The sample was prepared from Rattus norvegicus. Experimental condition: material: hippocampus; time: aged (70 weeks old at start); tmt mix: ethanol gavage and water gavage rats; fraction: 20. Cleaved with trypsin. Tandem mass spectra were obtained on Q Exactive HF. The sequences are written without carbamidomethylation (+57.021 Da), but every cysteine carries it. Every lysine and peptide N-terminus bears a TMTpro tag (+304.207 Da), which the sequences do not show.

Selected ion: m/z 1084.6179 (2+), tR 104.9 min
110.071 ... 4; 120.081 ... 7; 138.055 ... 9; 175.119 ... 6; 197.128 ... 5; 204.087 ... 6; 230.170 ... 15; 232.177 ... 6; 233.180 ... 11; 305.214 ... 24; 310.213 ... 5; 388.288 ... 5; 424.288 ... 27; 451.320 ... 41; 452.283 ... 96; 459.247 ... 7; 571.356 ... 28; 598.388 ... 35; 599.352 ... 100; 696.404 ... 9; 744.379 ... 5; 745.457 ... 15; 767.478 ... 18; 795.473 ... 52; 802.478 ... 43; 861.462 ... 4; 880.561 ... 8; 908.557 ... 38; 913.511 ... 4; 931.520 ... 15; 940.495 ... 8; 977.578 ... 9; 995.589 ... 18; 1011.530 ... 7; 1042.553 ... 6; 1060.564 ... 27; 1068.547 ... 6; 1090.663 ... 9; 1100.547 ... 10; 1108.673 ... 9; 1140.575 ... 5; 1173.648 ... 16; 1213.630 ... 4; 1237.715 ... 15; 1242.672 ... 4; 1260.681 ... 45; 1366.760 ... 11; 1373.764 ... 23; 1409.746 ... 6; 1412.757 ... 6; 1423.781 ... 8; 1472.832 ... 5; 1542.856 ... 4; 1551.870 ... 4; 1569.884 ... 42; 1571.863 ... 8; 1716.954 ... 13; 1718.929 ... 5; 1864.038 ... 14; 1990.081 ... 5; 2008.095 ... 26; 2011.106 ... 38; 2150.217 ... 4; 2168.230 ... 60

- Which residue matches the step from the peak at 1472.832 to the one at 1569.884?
  With a residue mass of 97.053, proline (P) matches the gap of 97.052.

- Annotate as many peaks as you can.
  451.320 = y1 +K | 598.388 = y2 +F | 745.457 = y3 +F | 802.478 = y4 +G | 931.520 = y5 +E | 1060.564 = y6 +E | 1173.648 = y7 +L | 1260.681 = y8 +S | 1373.764 = y9 +I | 1472.832 = y10 +V | 1569.884 = y11 +P | 1716.954 = y12 +F | 452.283 = b1 +F | 599.352 = b2 +F | 696.404 = b3 +P | 795.473 = b4 +V | 908.557 = b5 +I | 995.589 = b6 +S | 1108.673 = b7 +L | 1237.715 = b8 +E | 1366.760 = b9 +E | 1423.781 = b10 +G | 913.511 = y5-H2O | 1042.553 = y6-H2O | 1242.672 = y8-H2O | 1551.870 = y11-H2O | 977.578 = b6-H2O | 1090.663 = b7-H2O | 424.288 = a1 | 571.356 = a2 | 767.478 = a4 | 880.561 = a5 | 2168.230 = parent | 197.128 = int PV | 310.213 = int PVI | 120.081 = F immonium | 305.214 = whole tag

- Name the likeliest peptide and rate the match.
  FFPVISLEEGFFK
Confidence in the match: confident, 99%

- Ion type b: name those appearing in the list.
  b1, b2, b3, b4, b5, b6, b7, b8, b9 and b10.

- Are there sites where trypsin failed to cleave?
  It has none.